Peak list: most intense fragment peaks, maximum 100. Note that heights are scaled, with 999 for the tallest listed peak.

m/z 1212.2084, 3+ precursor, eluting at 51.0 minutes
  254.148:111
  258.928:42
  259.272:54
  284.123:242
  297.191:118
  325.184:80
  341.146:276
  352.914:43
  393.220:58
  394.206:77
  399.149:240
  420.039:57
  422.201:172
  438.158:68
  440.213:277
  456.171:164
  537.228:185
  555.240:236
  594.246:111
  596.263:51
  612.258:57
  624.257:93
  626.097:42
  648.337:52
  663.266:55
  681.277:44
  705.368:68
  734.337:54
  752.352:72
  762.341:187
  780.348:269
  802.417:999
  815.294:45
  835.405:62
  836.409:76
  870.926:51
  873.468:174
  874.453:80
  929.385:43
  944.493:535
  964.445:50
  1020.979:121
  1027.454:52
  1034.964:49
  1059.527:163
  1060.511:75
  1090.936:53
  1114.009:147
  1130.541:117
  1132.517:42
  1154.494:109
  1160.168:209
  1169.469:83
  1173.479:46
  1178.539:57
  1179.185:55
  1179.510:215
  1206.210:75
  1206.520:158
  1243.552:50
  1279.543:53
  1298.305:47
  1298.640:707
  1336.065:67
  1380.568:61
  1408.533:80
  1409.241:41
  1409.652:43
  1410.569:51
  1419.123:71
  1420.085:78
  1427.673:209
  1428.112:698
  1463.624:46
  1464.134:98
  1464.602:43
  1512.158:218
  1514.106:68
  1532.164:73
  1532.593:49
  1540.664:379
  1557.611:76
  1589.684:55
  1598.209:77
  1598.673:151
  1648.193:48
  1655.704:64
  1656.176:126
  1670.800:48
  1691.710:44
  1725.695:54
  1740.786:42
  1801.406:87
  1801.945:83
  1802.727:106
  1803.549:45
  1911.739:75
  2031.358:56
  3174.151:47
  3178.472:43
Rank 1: VGPADDGPAPSGEEEGEGGGEAGGKEPAADAAPGPSAAFR (prob. 99%)
Mods: none
Formula: C151H228N44O61
Calculated monoisotopic mass: 3633.6092 Da
Mass error: -1.6 ppm
Explained intensity: 75%
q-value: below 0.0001
Protein match: General transcription factor 3C polypeptide 4 (GTF3C4, Q9UKN8)
Residues: 9-48
Measured neutral mass: 3633.603 Da
Stretches of unproven order: P10-S11, G12-E14, G16-E17, G18-E21, G23-K25, P27-A28, P35-A37, A38-R40
Ions assigned: [(802.417, "y8"), (1298.640, "y14"), (1428.112, "y31++"), (944.493, "y10"), (1540.664, "y34++"), (440.213, "b5"), (341.146, "int GPAD"), (780.348, "b9"), (284.123, "int PAD"), (399.149, "int PADD"), (555.240, "b6"), (1512.158, "y33++"), (1179.510, "y39+++ M+1"), (1427.673, "y15"), (1160.168, "y38+++"), (762.341, "b9-H2O"), (537.228, "b6-H2O"), (873.468, "y9"), (422.201, "b5-H2O"), (456.171, "int PADDG"), (1059.527, "y11"), (1206.520, "parent-NH3+++"), (1114.009, "y25++"), (1020.979, "y23++"), (297.191, "a4"), (1130.541, "y12"), (594.246, "b7-H2O"), (254.148, "b3"), (1464.134, "y32++ M+1"), (325.184, "b4"), (1598.209, "y35++"), (1206.210, "parent-H2O+++"), (1532.164, "y34-NH3++"), (752.352, "a9"), (1419.123, "y31-H2O++"), (705.368, "y7"), (1336.065, "y29++"), (1655.704, "y36++"), (835.405, "y18++"), (393.220, "y3"), (612.258, "b7"), (1178.539, "y26++"), (1179.185, "y39+++"), (1589.684, "y35-NH3++"), (1279.543, "b14"), (648.337, "y6"), (870.926, "y19++"), (964.445, "b11"), (1648.193, "b38-H2O++"), (1463.624, "y32++"), (1409.652, "y15-H2O")]

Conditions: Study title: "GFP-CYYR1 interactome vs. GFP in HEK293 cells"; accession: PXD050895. The sample was prepared from Homo sapiens. Sample conditions: strain: HEK293; material: cell lysate; extract: GFP-Trap affinity pull-down. The protease used was trypsin. Peptides were fragmented with HCD and the spectra were recorded on Q Exactive HF-X.